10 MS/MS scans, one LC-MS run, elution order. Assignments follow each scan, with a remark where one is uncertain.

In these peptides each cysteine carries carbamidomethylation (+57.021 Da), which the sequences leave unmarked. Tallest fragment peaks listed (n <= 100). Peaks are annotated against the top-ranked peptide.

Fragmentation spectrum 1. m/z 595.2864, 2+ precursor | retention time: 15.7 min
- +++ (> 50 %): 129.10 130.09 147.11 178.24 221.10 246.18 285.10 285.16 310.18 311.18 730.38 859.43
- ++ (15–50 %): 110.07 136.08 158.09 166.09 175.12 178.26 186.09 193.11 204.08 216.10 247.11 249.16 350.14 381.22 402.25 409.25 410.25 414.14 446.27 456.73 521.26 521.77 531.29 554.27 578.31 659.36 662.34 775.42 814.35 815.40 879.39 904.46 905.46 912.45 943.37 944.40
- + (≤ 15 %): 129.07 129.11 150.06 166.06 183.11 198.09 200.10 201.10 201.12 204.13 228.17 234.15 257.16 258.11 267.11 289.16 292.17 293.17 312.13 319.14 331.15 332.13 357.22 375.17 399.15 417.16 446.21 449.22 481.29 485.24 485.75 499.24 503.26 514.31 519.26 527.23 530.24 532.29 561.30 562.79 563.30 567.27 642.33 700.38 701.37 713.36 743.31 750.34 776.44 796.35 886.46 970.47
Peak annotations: 147.11 y1 +K, 246.18 y2 +V, 446.27 y4 +AE, 561.30 y5 +D, 662.34 y6 +T, 775.42 y7 +I, 904.46 y8 +E, 521.26 y9²⁺ +H, 285.10 b2 +M[Oxidation]H, 414.14 b3 +E, 527.23 b4 +I, 743.31 b6 +TD, 814.35 b7 +A, 943.37 b8 +E, 129.10 y1-H2O, 130.09 y1-NH3, 228.17 y2-H2O, 357.22 y3-H2O, 886.46 y8-H2O, 221.10 b2-CH4SO, 350.14 b3-CH4SO, 750.34 b7-CH4SO, 879.39 b8-CH4SO, 499.24 a4, 417.16 int TDAE, 110.07 immonium H
Peptide: M[Oxidation]HEITDAEVK at M+1, very strong
Modifications: oxidation on M1; Monoisotopic mass: 1187.5492 Da; Matched intensity: 37%

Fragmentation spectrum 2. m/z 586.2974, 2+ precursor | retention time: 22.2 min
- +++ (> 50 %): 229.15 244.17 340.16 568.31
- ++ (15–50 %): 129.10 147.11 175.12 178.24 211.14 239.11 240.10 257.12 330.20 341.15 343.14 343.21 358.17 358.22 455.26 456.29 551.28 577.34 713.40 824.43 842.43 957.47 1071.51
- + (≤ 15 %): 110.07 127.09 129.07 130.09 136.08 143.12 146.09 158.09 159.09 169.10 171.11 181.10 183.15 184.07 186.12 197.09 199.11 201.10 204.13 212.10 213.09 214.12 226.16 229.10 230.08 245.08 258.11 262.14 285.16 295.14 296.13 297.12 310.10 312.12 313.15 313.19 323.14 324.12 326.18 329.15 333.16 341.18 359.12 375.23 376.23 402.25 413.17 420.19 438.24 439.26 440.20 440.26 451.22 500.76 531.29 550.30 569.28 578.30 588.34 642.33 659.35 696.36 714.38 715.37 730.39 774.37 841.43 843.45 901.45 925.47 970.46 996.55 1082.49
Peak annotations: 175.12 y1 +R, 343.21 y3 +PA, 456.29 y4 +L, 713.40 y6 +QE, 842.43 y7 +E, 957.47 y8 +D, 1071.51 y9 +N, 214.12 b2 +VN, 329.15 b3 +D, 158.09 y1-NH3, 326.18 y3-NH3, 568.31 y5-NH3, 696.36 y6-NH3, 824.43 y7-H2O, 197.09 b2-NH3, 312.12 b3-NH3, 186.12 a2, 359.12 int NDE
Peptide: VNDEQELPAR at M+1, strong
Modifications: none; Monoisotopic mass: 1169.5677 Da; Matched intensity: 27%; Source protein: DUF115 domain-containing protein (Moth_0762, Q2RKF9); Location: 575-584; Protein's organism: Moorella thermoacetica

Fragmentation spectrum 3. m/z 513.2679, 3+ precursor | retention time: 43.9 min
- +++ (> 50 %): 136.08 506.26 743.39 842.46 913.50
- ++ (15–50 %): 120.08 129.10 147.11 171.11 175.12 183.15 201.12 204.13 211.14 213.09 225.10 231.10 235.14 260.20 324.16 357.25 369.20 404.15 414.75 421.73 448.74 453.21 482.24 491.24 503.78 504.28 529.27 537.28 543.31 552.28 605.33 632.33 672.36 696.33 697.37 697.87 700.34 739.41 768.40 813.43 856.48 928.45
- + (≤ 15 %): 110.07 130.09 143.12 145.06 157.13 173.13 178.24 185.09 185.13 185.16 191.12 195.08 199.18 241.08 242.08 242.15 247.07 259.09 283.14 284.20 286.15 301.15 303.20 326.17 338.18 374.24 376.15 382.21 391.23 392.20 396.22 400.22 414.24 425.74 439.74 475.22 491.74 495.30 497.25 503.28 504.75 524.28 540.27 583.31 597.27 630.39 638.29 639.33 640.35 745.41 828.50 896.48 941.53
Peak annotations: 147.11 y1 +K, 204.13 y2 +G, 303.20 y3 +V, 374.24 y4 +A, 503.28 y5 +E, 632.33 y6 +E, 745.41 y7 +L, 842.46 y8 +P, 421.73 y8²⁺, 941.53 y9 +V, 583.31 y11²⁺ +SH, 697.37 y13²⁺ +DI, 145.06 b2 +GS, 597.27 b6, 696.33 b7 +V, 129.10 y1-H2O, 130.09 y1-NH3, 242.08 b3-H2O, 110.07 immonium H, 697.87 y13²⁺+i
Peptide: GSDISHVPLEEAVGK, very strong
Modifications: none; Monoisotopic mass: 1536.7784 Da; Matched intensity: 19%

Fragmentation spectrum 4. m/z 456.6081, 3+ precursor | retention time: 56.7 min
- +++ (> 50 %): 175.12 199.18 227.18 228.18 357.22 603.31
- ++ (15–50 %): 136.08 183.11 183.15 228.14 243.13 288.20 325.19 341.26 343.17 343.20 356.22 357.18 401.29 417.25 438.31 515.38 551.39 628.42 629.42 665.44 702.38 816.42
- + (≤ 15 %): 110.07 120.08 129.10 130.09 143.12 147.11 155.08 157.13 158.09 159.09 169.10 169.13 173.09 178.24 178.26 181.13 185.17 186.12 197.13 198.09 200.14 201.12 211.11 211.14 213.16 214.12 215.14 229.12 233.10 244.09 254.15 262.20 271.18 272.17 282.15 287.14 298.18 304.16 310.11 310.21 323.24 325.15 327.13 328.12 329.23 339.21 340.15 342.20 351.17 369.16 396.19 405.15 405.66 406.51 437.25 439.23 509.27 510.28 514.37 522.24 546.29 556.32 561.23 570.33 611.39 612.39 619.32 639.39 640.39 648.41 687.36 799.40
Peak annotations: 175.12 y1 +R, 304.16 y2 +E, 417.25 y3 +L, 546.29 y4 +E, 603.31 y5 +G, 702.38 y6 +V, 816.42 y7 +N, 341.26 b3 +KLV, 438.31 b4 +P, 551.39 b5 +I, 665.44 b6 +N, 158.09 y1-NH3, 287.14 y2-NH3, 799.40 y7-NH3, 323.24 b3-H2O, 211.14 b4-NH3²⁺, 648.41 b6-NH3, 310.21 int LVP, 325.19 int PIN
Peptide: KLVPINVGELER at M+1, very strong
Modifications: none; Monoisotopic mass: 1365.7980 Da; Matched intensity: 23%

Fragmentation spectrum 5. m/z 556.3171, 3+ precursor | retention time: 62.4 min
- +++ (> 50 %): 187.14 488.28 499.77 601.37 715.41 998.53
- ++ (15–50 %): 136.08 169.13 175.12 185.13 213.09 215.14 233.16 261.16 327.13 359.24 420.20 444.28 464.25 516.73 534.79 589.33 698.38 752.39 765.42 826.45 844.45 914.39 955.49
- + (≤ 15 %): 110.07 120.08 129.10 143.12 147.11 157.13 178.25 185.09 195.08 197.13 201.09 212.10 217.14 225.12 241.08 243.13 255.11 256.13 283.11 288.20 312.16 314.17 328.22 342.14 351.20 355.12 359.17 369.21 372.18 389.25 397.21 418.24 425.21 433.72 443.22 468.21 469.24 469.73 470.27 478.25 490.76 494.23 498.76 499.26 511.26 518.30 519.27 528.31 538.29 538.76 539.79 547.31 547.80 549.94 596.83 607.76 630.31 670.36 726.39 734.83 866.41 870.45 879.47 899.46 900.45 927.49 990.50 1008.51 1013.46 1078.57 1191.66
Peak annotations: 147.11 y1 +K, 444.28 y4 +PSL, 765.42 y7 +PSH, 879.47 y8 +N, 1078.57 y10 +AQ, 539.79 y10²⁺, 1191.66 y11 +L, 215.14 b2 +TI, 328.22 b3 +L, 129.10 y1-H2O, 990.50 y9-NH3, 197.13 b2-H2O, 187.14 a2, 110.07 immonium H, 120.08 immonium F
Peptide: TILFLAQNPSHPSLK at M+1, strong
Modifications: none; Monoisotopic mass: 1664.9250 Da; Matched intensity: 15%; Source protein: Uncharacterized protein (Moth_1940, Q2RH51); Location: 28-42; Protein's organism: Moorella thermoacetica

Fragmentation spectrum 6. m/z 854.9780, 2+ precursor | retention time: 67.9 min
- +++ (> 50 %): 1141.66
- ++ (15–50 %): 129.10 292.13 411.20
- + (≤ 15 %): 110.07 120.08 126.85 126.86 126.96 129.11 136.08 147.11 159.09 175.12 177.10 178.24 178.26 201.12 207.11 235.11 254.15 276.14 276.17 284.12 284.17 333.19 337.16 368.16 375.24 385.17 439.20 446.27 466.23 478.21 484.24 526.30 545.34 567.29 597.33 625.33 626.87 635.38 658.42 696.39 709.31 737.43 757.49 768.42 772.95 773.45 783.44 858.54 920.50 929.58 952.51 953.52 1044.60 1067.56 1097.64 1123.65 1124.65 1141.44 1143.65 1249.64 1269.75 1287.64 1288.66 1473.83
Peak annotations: 175.12 y1 +R, 375.24 y3 +TV, 446.27 y4 +A, 545.34 y5 +V, 658.42 y6 +I, 757.49 y7 +V, 858.54 y8 +T, 929.58 y9 +A, 1044.60 y10 +D, 1141.66 y11 +P, 1269.75 y12 +K, 635.38 y12²⁺, 1473.83 y14 +GF, 737.43 y14²⁺, 772.95 y15²⁺ +A, 235.11 b2 +YA, 292.13 b3 +G, 439.20 b4 +F, 567.29 b5 +K, 1123.65 y11-H2O, 626.87 y12-NH3²⁺, 207.11 a2, 411.20 a4, 201.12 int TV, 276.14 int AGF, 276.17 int FK, 284.12 int PDA, 333.19 int GFK, 385.17 int PDAT, 484.24 int PDATV, 597.33 int PDATVI, 120.08 immonium F, 129.11 immonium R, 136.08 immonium Y, 773.45 y15²⁺+i, 1124.65 y11-H2O+i
Peptide: YAGFKPDATVIVATVR at M+1, very strong
Modifications: none; Monoisotopic mass: 1706.9356 Da; Matched intensity: 73%

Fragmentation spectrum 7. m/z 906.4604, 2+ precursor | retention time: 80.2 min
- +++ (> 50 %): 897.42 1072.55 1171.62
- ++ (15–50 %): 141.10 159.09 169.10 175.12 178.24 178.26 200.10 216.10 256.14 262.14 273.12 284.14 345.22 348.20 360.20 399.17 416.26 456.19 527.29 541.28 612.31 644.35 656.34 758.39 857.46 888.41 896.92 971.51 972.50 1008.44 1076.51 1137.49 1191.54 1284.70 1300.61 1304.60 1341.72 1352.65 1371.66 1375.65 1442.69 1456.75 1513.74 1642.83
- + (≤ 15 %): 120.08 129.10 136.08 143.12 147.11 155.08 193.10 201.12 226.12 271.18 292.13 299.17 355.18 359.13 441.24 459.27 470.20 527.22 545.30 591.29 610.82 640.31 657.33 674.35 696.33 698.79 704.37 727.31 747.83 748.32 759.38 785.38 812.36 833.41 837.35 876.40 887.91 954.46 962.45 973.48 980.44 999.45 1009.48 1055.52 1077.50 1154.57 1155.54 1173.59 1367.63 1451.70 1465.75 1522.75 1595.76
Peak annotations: 175.12 y1 +R, 360.20 y3 +GQ, 459.27 y4 +V, 644.35 y6 +GQ, 758.39 y7 +N, 857.46 y8 +V, 971.51 y9 +N, 1072.55 y10 +T, 1171.62 y11 +V, 1284.70 y12 +I, 1341.72 y13 +G, 1456.75 y14 +D, 1642.83 y15 +W, 169.10 b2 +AP, 355.18 b3 +W, 470.20 b4 +D, 527.22 b5 +G, 640.31 b6 +I, 954.46 b9 +VTN, 1352.65 b13, 1055.52 y10-NH3, 141.10 a2, 612.31 a6, 359.13 int WDG, 399.17 int PWD, 456.19 int PWDG, 159.09 immonium W
Peptide: APWDGIVTNVNGQVGQR at M+1, strong
Modifications: none; Monoisotopic mass: 1809.9122 Da; Matched intensity: 41%

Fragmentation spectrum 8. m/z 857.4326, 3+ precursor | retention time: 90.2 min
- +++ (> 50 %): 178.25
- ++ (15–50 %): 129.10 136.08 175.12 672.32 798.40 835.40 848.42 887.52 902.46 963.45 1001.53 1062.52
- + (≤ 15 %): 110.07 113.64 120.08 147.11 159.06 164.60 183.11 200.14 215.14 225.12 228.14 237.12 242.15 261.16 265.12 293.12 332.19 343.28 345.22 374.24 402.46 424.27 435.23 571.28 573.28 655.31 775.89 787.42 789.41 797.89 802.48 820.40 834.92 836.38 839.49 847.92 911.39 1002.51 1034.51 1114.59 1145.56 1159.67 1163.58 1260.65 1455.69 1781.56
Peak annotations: 147.11 y1 +K, 261.16 y2 +N, 332.19 y3 +A, 787.42 y7, 902.46 y8 +D, 1001.53 y9 +V, 1114.59 y10 +L, 571.28 b5, 672.32 b6 +T, 835.40 b7 +Y, 963.45 b8 +Q, 1062.52 b9 +V, 1163.58 b10 +T, 1455.69 b12 +YE, 129.10 y1-H2O, 655.31 b6-NH3, 1145.56 b10-H2O, 573.28 b10-H2O²⁺, 775.89 b13-H2O²⁺, 136.08 immonium Y
Peptide: RLEGDTYQVTYELVDLDQVANK at M+1, very strong
Modifications: none; Monoisotopic mass: 2568.2708 Da; Matched intensity: 42%; Source protein: Pyrophosphate--fructose 6-phosphate 1-phosphotransferase (pfp, Q2RJ41); Location: 333-354; Protein's organism: Moorella thermoacetica

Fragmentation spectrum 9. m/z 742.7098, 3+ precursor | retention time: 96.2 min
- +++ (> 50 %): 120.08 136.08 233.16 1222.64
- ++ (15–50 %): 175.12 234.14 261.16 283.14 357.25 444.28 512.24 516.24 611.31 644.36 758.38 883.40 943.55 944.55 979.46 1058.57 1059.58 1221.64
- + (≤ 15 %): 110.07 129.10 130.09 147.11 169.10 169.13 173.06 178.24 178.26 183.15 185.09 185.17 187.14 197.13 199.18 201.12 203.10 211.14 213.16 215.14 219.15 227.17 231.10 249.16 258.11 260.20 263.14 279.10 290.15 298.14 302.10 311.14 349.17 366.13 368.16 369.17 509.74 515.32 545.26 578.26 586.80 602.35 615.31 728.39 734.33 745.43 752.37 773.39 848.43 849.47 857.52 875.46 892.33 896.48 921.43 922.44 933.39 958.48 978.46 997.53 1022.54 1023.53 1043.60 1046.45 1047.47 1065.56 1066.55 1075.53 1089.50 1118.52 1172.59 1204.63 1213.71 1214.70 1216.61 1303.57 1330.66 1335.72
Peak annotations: 175.12 y1 +R, 290.15 y2 +D, 516.24 y4 +PE, 615.31 y5 +V, 728.39 y6 +L, 875.46 y7 +F, 1022.54 y8 +F, 1216.61 y10 +GH, 1330.66 y11 +N, 311.14 b2 +FY, 368.16 b3 +G, 283.14 a2, 258.11 int GEA, 110.07 immonium H, 120.08 immonium F, 136.08 immonium Y
Peptide: FYGEAITINGHFFLVPEDR at M+1, moderate or FYGEAITIN[Deamidated]GHFFLVPEDR, very weak

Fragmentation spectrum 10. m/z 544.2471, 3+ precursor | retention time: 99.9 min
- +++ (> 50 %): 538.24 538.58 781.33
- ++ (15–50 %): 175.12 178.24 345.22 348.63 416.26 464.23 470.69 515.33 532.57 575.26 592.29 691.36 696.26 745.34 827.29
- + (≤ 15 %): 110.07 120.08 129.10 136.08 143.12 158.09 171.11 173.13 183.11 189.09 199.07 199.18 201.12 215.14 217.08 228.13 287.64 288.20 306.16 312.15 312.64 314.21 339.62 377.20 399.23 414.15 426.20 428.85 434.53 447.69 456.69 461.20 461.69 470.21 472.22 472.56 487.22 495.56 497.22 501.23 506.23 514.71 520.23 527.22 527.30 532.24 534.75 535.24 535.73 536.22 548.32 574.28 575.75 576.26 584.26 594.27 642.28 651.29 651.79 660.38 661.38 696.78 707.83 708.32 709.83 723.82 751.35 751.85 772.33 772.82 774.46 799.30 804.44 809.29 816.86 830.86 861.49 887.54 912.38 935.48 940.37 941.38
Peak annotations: 175.12 y1 +R, 306.16 y2 +M, 377.20 y3 +A, 464.23 y4 +S, 592.29 y5 +Q, 691.36 y6 +V, 804.44 y7 +I, 935.48 y8 +M, 594.27 y10²⁺ +VD[Cation:Ca], 651.29 y11²⁺ +N, 434.53 y11³⁺, 707.83 y12²⁺ +I, 472.22 y12³⁺, 751.35 y13²⁺ +S, 501.23 y13³⁺, 217.08 b2 +ES, 696.26 b6, 827.29 b7 +M, 940.37 b8 +I, 158.09 y1-NH3, 574.28 y5-H2O, 575.26 y5-NH3, 287.64 y5-H2O²⁺, 535.73 y9-H2O²⁺, 536.22 y9-NH3²⁺, 642.28 y11-H2O²⁺, 199.07 b2-H2O, 312.15 b3-H2O, 426.20 b4-H2O, 809.29 b7-H2O, 189.09 a2, 799.30 a7, 912.38 a8, 538.24 precursor-H2O³⁺, 538.58 precursor-NH3³⁺, 173.13 int SI-CO, 183.11 int SI-H2O, 201.12 int SI, 228.13 int IN, 472.56 y12³⁺+i, 651.79 y11²⁺+i, 751.85 y13²⁺+i
Peptide: ESINVDMIVQSAMR with a calcium ion in place of two protons (+37.947 Da); the site is not settled, strong

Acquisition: This one is from Moorella thermoacetica ATCC 39073. Recorded for this sample: strain: ATCC 39073. Proteins were subjected to digestion with trypsin. Tandem mass spectra were obtained on Orbitrap Fusion Lumos by means of HCD fragmentation.